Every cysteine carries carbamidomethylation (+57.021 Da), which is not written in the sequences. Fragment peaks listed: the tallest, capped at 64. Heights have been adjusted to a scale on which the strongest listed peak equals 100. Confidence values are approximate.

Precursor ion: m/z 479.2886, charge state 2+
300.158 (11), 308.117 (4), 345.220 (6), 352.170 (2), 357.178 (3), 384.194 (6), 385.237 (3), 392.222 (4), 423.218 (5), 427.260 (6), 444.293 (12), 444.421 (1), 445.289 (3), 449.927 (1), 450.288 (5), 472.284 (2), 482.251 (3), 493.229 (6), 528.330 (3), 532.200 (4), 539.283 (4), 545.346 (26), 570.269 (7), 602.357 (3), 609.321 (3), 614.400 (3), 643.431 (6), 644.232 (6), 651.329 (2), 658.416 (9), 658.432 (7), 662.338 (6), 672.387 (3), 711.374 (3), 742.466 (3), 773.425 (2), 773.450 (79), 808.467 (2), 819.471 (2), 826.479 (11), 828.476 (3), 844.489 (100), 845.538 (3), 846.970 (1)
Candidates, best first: {"IADLTVGLR": "99%"}
Modifications: none | Chemical formula: C42H76N12O13 | Error: -3.0 ppm | Neutral mass: 956.563 Da | Cleavage: one end was not made by the enzyme | Residues the ladder does not order: G7-R9
Peak annotations: y3 (345.220); y4 (444.293); y5 (545.346); y6 (658.432); y7 (773.450); y8 (844.489); b3 (300.158); y4-NH3 (427.260); y8-H2O (826.479)

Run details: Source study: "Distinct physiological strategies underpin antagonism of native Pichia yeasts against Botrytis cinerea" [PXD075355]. The study's record names Pichia kudriavzevii and Pichia kluyveri. Sample conditions: material: cells from culture; treatment: mono-culture. The peptides result from digestion with trypsin. The mass spectrometer used for acquisition was timsTOF Pro.